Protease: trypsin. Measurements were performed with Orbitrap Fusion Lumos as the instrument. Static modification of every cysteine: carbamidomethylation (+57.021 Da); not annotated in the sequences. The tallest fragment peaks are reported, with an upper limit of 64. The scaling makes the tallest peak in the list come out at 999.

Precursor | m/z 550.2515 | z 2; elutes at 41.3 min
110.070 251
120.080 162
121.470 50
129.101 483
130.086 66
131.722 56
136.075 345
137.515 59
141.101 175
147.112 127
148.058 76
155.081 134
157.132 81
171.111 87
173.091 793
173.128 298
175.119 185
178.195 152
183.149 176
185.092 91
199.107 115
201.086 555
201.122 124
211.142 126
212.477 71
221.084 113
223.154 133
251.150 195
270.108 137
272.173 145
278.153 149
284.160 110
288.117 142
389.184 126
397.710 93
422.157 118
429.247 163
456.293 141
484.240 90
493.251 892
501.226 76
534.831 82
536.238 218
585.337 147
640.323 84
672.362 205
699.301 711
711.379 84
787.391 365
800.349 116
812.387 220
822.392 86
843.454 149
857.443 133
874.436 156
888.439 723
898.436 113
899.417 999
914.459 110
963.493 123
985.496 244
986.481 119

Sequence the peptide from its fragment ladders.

For precursor m/z 550.2515 and charge 2+: neutral mass 1098.488 Da.

y series read C-terminus first; origin at water plus a proton (19.018):
y1 147.112: +128.094 = K
y2 278.153: +131.041 = M
y4 536.238: +258.085 = perhaps E + E
y5 699.301: +163.063 = Y
y6 812.387: +113.086 = L/I
y7 899.417: +87.030 = S
Subtracting the last y ion from MH+: 200.08 = a mass that would fit A + E

For the b series, read from the N-terminus and start from a proton (1.007):
b2 201.086: +200.079 = a mass that would fit A + E
b3 288.117: +87.031 = S

These singly charged ions give only part of the sequence: (200.079 Da)SLY(258.085 Da)MK. Mass does not tell L from I, so L stands for either.

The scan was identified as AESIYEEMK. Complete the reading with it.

Gap 200.079 -> AE (200.080)
Gap 258.085 -> EE (258.085)
The whole peptide comes to 1098.490 Da, against 1098.488 measured.

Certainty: firm
Explained peaks:
147.112,y1
278.153,y2
536.238,y4
699.301,y5
812.387,y6
899.417,y7
201.086,b2
288.117,b3
129.101,y1-18
130.086,y1-17
389.184,y3-18
270.108,b3-18
173.091,a2
422.157,YEE internal
136.075,imm(Y)